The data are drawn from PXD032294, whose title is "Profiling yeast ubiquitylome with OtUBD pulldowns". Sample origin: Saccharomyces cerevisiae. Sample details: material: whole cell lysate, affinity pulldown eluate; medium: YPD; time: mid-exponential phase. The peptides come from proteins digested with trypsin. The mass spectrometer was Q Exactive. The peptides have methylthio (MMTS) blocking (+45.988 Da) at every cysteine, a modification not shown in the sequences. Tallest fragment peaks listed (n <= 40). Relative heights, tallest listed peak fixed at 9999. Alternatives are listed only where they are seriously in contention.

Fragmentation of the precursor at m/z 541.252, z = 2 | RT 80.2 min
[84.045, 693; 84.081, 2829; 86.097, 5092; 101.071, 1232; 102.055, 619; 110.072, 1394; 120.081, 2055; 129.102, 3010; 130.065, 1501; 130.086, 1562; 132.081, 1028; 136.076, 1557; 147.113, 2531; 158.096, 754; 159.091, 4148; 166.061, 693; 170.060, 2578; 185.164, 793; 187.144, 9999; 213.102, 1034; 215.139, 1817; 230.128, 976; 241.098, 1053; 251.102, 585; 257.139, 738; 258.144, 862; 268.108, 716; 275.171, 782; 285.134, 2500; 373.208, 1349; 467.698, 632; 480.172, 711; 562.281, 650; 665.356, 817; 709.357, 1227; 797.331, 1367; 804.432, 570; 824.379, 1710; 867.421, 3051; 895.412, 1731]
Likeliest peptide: WADFNDSVK [near certain, 99%]
Molecular formula: C49H68N12O16; Matched intensity: 33%; Cleavages seen: 5 of 8; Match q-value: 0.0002; Protein: Midasin (MDN1, Q12019); Measured neutral mass: 1080.489 Da; Order taken from the database: N5-V8
Assigned peaks: 147.113 is y1 | 562.281 is y5 | 709.357 is y6 | 824.379 is y7 | 895.412 is y8 | 129.102 is y1-H2O | 130.086 is y1-NH3 | 230.128 is a2 | 84.081 is imm K-NH3 | 120.081 is imm F | 159.091 is imm W